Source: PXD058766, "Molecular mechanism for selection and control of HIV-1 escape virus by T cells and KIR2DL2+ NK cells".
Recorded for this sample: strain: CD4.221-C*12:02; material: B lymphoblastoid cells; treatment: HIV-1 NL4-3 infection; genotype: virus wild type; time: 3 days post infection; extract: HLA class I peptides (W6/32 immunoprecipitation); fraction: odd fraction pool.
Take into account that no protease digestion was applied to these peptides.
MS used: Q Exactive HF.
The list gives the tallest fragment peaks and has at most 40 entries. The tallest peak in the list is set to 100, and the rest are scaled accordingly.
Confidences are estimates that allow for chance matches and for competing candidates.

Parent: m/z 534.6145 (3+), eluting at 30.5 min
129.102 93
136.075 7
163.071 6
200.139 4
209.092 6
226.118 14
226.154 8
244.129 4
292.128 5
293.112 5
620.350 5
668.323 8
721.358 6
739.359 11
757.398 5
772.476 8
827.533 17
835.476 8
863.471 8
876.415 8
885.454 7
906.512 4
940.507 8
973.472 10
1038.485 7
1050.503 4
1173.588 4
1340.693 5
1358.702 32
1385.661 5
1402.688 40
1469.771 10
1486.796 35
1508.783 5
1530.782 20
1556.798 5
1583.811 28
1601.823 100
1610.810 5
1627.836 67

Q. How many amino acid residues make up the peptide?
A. A total of 15 residues.

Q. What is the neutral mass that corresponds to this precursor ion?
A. It comes to 1600.822 Da, via (m/z − 1.00728) × 3.

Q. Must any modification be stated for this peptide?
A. Negative.

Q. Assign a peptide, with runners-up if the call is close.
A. DKGKLSPHAFKTESG - 0.99

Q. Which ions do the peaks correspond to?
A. 163.07 [y2] | 668.32 [y6] | 739.36 [y7] | 876.42 [y8] | 973.47 [y9] | 1173.59 [y11] | 1358.70 [y13] | 1486.80 [y14] | 244.13 [b2] | 863.47 [b8] | 1340.69 [y13-H2O] | 1469.77 [y14-NH3] | 226.12 [b2-H2O] | 1508.78 [b14-H2O] | 835.48 [a8] | 1601.82 [prec]

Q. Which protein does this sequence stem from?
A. Trans-Golgi network integral membrane protein 2 (TGOLN2, O43493, Homo sapiens), residues 285 to 299.

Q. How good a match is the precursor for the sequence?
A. Error in ppm: +0.5 (calculated m/z 534.6142).

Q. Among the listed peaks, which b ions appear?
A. b2 and b8.